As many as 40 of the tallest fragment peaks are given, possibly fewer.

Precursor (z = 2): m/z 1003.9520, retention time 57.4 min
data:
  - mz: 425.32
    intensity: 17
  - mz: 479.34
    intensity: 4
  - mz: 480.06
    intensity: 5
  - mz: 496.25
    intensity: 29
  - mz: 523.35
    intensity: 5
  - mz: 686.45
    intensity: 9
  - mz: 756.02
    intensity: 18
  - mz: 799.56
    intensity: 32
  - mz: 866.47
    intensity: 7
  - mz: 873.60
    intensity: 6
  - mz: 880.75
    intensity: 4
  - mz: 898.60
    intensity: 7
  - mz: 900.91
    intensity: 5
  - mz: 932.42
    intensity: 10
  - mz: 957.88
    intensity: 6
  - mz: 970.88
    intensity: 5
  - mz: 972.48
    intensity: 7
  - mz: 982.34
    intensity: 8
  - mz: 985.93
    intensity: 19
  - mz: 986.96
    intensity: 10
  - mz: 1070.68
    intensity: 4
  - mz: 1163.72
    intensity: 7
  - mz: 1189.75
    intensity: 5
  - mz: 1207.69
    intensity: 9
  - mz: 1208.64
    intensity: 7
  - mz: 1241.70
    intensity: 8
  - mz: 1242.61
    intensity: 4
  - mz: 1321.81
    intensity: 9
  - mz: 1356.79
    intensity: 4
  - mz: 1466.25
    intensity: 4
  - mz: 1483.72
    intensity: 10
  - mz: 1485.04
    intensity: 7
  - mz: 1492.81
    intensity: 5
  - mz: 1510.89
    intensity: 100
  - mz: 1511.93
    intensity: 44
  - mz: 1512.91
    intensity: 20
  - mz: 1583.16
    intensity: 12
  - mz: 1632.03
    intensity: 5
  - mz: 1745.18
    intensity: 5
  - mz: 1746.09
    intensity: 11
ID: NM[Oxidation]YAPGDGNTAVLYFDGGK as its M+1 isotope
Chance of being right: 0.99
Molecular formula: C88H128N22O30S; Calculated mass: 2004.8887 Da; Share of listed intensity explained: 65%; Cleavages seen: 9 of 18; Protein match: Uncharacterized protein, pyridoxamine 5'-phosphate oxidase (PNPOx-like) family (SAMN02745229_01933, A0A1M5Z341); Taxon: Butyrivibrio fibrisolvens; Order taken from the database: N1-Y3, P5-G6, G8-N9, T10-A11, F15-K19
Assigned peaks: b3 (425.32), b4-NH3 (479.34), b4 (496.25), y5 (523.35), y6 (686.45), y15^2 (756.02), y7 (799.56), y8 (898.60), y10 (1070.68), b12-H2O (1189.75), b12 (1207.69), b12 isotope (1208.64), y12 (1241.70), y12 isotope (1242.61), y13 (1356.79), b14 (1483.72), y15-H2O (1492.81), y15 (1510.89), y15 isotope (1511.93)

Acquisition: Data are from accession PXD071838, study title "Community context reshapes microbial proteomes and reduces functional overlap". Protein digestion was performed with trypsin. Tandem mass spectra were obtained by CID. MS2 resolution: low (0.5 m/z tolerance).